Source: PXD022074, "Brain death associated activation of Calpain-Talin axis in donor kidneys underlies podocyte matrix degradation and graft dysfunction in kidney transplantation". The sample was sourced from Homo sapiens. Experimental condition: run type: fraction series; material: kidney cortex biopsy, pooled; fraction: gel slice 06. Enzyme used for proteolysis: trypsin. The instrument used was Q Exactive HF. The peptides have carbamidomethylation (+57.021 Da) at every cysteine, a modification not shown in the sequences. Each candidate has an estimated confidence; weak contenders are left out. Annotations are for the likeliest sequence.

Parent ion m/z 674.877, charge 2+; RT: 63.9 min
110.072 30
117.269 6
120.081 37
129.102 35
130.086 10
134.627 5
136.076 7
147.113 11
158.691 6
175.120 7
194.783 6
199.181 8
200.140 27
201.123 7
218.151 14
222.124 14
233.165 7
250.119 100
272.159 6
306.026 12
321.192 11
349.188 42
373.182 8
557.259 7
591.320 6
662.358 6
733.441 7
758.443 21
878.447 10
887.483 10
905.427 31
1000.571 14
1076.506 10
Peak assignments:
* 147.113 = y1 +K
* 218.151 = y2 +A
* 349.188 = y3 +M
* 1000.571 = b8
* 129.102 = y1-H2O
* 130.086 = y1-NH3
* 200.140 = y2-H2O
* 201.123 = y2-NH3
* 136.076 = imm Y
Likeliest peptide: PIIRSYNRMAK 0.25; else KESIDVKSISSR 0.20